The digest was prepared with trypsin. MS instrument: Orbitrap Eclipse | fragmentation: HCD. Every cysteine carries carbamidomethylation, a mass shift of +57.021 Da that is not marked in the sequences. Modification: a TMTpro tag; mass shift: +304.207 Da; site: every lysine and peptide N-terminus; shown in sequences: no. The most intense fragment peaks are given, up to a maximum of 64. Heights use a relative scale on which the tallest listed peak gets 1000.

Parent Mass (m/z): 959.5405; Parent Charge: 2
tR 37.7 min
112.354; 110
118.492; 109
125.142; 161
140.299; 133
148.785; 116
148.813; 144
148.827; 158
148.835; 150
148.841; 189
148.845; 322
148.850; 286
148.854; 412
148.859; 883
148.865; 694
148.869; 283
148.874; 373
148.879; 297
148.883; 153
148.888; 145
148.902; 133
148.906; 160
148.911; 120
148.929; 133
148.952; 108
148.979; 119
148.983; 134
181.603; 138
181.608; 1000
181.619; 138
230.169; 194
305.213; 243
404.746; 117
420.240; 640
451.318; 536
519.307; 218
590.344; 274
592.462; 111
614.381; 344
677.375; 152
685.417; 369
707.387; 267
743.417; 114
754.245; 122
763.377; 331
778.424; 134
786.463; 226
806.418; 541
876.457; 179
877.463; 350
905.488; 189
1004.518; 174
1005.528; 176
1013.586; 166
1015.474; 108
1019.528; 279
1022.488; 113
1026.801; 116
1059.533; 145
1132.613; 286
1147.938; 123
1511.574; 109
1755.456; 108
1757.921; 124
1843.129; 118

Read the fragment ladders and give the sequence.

A precursor at m/z 959.5405 with charge 2+ means a neutral mass of 1917.066 Da.

The y ladder begins at 19.018 (water plus a proton) and is read from the C-terminus:
y1 451.318: +432.300 = K(+304.21)
y2 614.381: +163.063 = Y
y3 685.417: +71.036 = A
y4 786.463: +101.046 = T
y6 1013.586: +227.123 = a gap, perhaps A + R, or L/I + N, or Q + V
Going from the last y ion to the whole peptide (MH+): 904.49 = a stretch that the mass alone does not identify

b-ion series, N-terminus onward, starting at 1.007 (a proton):
b1 420.240: +419.233 = D with the terminal +304.21
b2 519.307: +99.067 = V
b3 590.344: +71.037 = A
b4 677.375: +87.031 = S
b5 806.418: +129.043 = E
b6 905.488: +99.070 = V
b7 1019.528: +114.040 = N
b8 1132.613: +113.085 = L/I

Peptide match DVASEVNLTAYK; calc. mass 1917.070 Da. The masses do not tell L from I, so that choice is not read from the ladders.

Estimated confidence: 0.99
Explained peaks:
- 305.213: tag ion
- 420.240: b1
- 451.318: y1
- 519.307: b2
- 590.344: b3
- 614.381: y2
- 677.375: b4
- 685.417: y3
- 778.424: a5
- 786.463: y4
- 806.418: b5
- 905.488: b6
- 1013.586: y6
- 1019.528: b7
- 1132.613: b8